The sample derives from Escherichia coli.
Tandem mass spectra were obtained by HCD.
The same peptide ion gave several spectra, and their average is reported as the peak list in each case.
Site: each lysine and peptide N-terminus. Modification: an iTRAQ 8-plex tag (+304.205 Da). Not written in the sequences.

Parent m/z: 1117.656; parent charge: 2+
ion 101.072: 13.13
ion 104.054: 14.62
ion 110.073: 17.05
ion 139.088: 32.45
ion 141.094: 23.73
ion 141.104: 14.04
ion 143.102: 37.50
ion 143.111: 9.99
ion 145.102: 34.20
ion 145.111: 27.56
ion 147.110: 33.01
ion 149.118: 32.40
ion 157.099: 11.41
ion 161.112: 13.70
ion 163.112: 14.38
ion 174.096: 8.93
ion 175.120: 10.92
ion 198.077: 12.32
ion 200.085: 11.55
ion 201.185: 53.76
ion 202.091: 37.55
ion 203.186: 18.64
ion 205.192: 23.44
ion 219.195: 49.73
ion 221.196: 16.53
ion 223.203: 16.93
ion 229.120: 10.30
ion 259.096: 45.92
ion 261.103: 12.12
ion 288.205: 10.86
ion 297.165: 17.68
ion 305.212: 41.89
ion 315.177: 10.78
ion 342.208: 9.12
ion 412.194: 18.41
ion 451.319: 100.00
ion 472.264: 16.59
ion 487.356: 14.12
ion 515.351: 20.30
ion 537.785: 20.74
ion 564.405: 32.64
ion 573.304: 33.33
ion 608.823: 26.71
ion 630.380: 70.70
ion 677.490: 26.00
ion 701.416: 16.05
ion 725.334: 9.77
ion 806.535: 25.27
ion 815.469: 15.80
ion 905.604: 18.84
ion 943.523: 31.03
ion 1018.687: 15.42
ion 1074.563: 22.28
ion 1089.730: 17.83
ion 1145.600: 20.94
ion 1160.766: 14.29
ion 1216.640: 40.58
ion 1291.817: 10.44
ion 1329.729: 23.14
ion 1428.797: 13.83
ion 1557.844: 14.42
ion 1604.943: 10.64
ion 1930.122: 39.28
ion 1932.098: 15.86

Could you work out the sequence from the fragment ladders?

The uncharged mass of the precursor at m/z 1117.656 (2+) is 2233.297 Da.

y series from the C-terminal end, starting value H2O + H+ (19.018):
y1 451.319: +432.301 = K(+304.21)
y2 564.405: +113.086 = L/I
y3 677.490: +113.085 = L/I
y4 806.535: +129.045 = E
y5 905.604: +99.069 = V
y6 1018.687: +113.083 = L/I
y7 1089.730: +71.043 = A
y8 1160.766: +71.036 = A
y9 1291.817: +131.051 = M
y? 1604.943: +313.126 = an unresolved gap
Step from the final y ion to the whole peptide (MH+): 629.36 = an unresolved gap

b-ion series, N-terminus onward, starting at 1.007 (a proton):
b2 515.351: +514.344 = tentatively L/I + P, after taking off the terminal +304.21, order unknown
b3 630.380: +115.029 = D
b4 701.416: +71.036 = A
b5 815.469: +114.053 = N
b6 943.523: +128.054 = Q
b7 1074.563: +131.040 = M
b8 1145.600: +71.037 = A
b9 1216.640: +71.040 = A
b10 1329.729: +113.089 = L/I
b11 1428.797: +99.068 = V
b12 1557.844: +129.047 = E
MH+ less water exceeds the last b ion by 658.45, corresponding to an unresolved gap

Combined: {514.344}DANQMAALVELLK. These steps give only the mass of each gap. Any L could be I.

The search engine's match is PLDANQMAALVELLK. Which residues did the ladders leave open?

514.344 Da is [+304.2054]-PL, whose residues add up to 514.342.
The whole peptide comes to 2233.297 Da, against 2233.297 measured.

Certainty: firm
Labelled peaks: [(101.07, "imm(Q)"), (104.05, "imm(M)"), (305.21, "cleaved tag"), (342.21, "LVE internal"), (451.32, "y_1"), (487.36, "a_2"), (515.35, "b_2"), (564.41, "y_2"), (630.38, "b_3"), (677.49, "y_3"), (701.42, "b_4"), (806.54, "y_4"), (815.47, "b_5"), (905.60, "y_5"), (943.52, "b_6"), (1018.69, "y_6"), (1074.56, "b_7"), (1089.73, "y_7"), (1145.60, "b_8"), (1160.77, "y_8"), (1216.64, "b_9"), (1291.82, "y_9"), (1329.73, "b_10"), (1428.80, "b_11"), (1557.84, "b_12"), (1604.94, "y_12")]